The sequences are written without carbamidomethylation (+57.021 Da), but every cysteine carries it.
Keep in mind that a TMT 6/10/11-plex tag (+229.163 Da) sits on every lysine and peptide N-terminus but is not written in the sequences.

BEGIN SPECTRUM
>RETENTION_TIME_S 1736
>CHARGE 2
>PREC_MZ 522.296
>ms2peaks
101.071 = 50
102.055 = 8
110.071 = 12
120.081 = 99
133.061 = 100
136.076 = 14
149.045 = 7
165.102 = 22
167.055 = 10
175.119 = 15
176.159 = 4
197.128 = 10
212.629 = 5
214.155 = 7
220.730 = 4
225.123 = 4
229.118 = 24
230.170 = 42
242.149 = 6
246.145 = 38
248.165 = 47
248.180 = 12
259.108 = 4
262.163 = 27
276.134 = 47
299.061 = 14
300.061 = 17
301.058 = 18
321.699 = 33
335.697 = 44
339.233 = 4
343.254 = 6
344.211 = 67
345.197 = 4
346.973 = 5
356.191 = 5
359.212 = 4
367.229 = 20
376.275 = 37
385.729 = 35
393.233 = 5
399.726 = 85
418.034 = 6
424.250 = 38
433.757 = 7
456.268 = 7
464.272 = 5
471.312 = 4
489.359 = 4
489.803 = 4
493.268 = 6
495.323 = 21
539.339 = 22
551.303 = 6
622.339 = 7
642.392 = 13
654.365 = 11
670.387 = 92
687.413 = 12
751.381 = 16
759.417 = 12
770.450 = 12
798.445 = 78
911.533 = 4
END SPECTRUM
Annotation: y1 +N (133.061) | y2 +L (246.145) | b1 +H (367.229) | b2 +G (424.250) | b4 +VF (670.387) | b4^2 (335.697) | b5 +Q (798.445) | b5^2 (399.726) | b6 +L (911.533) | b6^2 (456.268) | y2-17 (229.118) | y3-18 (356.191) | a1 (339.233) | a3 (495.323) | a4 (642.392) | a5 (770.450) | internal QL-28 (214.155) | internal QL (242.149) | internal FQ (276.134) | Q immonium (101.071) | H immonium (110.071) | F immonium (120.081) | cleaved tag (230.170)
Sequence: HGVFQLN, probability 0.90
Modifications: only the fixed ones | Chemical formula: C45[13C]4H75N12[15N]O12 | Share of listed intensity explained: 60% | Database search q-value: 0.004 | Protein match: Small ribosomal subunit protein uS4 (rpsD, A0A6P1ZCP6) | Specificity: one end was not made by the enzyme | Order not fixed by the main ion series: V3-F4

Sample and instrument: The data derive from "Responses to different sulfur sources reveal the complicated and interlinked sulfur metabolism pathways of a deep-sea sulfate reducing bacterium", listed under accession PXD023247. The origin of the sample is Oceanidesulfovibrio marinus. Sample details: run type: fraction series; strain: CS1; material: cells. The digest was prepared with trypsin. The fragmentation method was HCD, and the measurements were made on Q Exactive Plus.